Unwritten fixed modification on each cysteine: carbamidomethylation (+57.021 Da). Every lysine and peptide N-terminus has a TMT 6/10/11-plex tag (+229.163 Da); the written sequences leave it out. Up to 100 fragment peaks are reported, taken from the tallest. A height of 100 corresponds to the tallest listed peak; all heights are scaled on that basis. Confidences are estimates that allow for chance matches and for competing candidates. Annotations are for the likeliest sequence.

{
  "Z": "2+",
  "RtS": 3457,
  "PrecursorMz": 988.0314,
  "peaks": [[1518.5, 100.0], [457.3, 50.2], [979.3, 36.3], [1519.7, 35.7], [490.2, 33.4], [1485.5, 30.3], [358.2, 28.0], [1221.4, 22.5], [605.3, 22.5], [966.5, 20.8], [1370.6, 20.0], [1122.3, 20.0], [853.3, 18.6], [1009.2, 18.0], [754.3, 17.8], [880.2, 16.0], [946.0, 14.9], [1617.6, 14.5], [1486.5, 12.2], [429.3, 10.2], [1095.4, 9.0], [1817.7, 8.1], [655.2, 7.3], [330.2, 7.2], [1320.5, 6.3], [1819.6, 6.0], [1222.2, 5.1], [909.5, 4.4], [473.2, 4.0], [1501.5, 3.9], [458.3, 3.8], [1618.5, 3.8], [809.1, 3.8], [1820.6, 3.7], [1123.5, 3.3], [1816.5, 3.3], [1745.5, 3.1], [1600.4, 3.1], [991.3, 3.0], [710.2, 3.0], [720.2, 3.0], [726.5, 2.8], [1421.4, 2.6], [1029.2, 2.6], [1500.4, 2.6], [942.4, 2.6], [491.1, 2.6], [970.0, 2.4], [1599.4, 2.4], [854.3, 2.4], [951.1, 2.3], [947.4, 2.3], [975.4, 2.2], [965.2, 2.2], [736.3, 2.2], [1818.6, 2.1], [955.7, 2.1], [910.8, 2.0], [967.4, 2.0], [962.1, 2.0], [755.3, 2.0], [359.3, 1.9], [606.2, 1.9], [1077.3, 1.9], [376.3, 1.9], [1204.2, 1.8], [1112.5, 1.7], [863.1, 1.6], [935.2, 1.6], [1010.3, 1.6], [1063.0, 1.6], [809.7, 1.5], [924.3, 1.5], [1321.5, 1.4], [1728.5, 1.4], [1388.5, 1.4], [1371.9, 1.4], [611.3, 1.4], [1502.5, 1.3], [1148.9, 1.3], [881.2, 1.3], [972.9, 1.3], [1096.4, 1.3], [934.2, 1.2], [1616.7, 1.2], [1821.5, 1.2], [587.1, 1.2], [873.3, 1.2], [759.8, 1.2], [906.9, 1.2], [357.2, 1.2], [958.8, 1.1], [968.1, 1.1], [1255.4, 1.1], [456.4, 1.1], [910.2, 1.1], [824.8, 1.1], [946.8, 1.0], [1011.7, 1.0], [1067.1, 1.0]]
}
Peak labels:
* 490.2 = y2 +NK
* 605.3 = y3 +D
* 720.2 = y4 +D
* 880.2 = y5 +C
* 1009.2 = y6 +E
* 1122.3 = y7 +I
* 1221.4 = y8 +V
* 1320.5 = y9 +V
* 1421.4 = y10 +T
* 1518.5 = y11 +P
* 1617.6 = y12 +V
* 358.2 = b1 +Q
* 457.3 = b2 +V
* 655.2 = b4 +PT
* 754.3 = b5 +V
* 853.3 = b6 +V
* 966.5 = b7 +I
* 1095.4 = b8 +E
* 1370.6 = b10 +CD
* 1485.5 = b11 +D
* 473.2 = y2-NH3
* 991.3 = y6-H2O
* 1501.5 = y11-NH3
* 736.3 = b5-H2O
* 429.3 = a2
* 979.3 = prec-H2O++
* 359.3 = b1 13C
* 458.3 = b2 13C
* 491.1 = y2 13C
* 606.2 = y3 13C
* 755.3 = b5 13C
* 854.3 = b6 13C
* 881.2 = y5 13C
* 967.4 = b7 13C
* 1010.3 = y6 13C
* 1096.4 = b8 13C
* 1123.5 = y7 13C
* 1222.2 = y8 13C
* 1321.5 = y9 13C
* 1486.5 = b11 13C
* 1502.5 = y11-NH3 13C
* 1519.7 = y11 13C
* 1618.5 = y12 13C
Rank 1: QVPTVVIECDDNK 0.99
Theoretical neutral mass: 1974.0498 Da | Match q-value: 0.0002 | Protein: Phosphatase and actin regulator 1 (Phactr1, Q2M3X8) | Organism: Mus musculus | Measured neutral mass: 1974.048 Da | Stretches of unproven order: N12-K13

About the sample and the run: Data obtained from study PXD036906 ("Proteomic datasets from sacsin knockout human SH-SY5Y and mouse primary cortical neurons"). Sample source (organism): Mus musculus. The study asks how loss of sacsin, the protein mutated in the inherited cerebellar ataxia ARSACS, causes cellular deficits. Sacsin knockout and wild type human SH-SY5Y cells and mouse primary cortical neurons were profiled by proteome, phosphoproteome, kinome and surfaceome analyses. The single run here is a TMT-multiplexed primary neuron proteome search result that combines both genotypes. The enzyme used for digestion was trypsin. Fragmentation technique: CID. MS2 resolution: low (0.5 m/z tolerance).